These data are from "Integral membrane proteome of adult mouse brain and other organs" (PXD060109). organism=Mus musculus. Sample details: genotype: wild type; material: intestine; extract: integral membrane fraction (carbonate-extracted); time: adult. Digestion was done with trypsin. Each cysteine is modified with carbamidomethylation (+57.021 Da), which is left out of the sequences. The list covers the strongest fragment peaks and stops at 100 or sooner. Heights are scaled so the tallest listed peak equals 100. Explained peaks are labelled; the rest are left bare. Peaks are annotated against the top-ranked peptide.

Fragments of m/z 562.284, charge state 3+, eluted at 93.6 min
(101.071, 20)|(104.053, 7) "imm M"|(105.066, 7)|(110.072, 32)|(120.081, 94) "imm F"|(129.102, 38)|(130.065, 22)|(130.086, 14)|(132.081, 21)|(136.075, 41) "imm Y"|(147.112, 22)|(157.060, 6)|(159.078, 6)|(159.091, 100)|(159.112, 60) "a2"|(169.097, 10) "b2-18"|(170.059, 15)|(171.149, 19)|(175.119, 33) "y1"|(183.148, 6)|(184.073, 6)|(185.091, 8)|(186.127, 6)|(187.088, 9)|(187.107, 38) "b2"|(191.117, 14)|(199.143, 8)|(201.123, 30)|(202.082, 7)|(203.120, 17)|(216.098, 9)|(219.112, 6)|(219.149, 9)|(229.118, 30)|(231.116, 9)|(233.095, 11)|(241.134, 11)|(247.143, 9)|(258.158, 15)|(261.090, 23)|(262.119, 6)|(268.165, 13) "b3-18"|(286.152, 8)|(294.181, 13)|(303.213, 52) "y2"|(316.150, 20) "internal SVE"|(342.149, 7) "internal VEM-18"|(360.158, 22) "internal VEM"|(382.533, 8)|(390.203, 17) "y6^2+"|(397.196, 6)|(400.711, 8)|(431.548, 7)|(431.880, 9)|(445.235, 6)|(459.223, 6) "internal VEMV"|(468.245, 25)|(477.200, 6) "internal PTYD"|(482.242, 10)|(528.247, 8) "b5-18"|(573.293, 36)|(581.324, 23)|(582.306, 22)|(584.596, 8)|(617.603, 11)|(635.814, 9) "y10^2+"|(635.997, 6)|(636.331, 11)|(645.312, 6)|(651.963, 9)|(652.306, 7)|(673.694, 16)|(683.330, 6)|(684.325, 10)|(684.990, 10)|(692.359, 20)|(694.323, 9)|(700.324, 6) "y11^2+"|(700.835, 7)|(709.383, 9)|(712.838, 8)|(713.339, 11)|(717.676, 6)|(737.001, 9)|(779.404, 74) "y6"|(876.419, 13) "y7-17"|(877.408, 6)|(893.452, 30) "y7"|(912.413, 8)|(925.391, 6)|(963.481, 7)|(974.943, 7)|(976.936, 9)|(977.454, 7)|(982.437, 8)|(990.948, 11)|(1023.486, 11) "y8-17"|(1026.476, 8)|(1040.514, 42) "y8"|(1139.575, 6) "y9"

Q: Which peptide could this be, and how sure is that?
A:
1) VSVEMVFNPTYDKR (99%)

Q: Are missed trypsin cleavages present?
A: Cleavage did not occur after K13; the total is 1.

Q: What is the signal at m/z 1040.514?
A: The ion at m/z 1040.514 is y8, corresponding to the last 8 residues (FNPTYDKR), charge 1+.

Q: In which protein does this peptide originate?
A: Adhesion G-protein coupled receptor G7 (Adgrg7, Q8BM96), residues 358 to 371.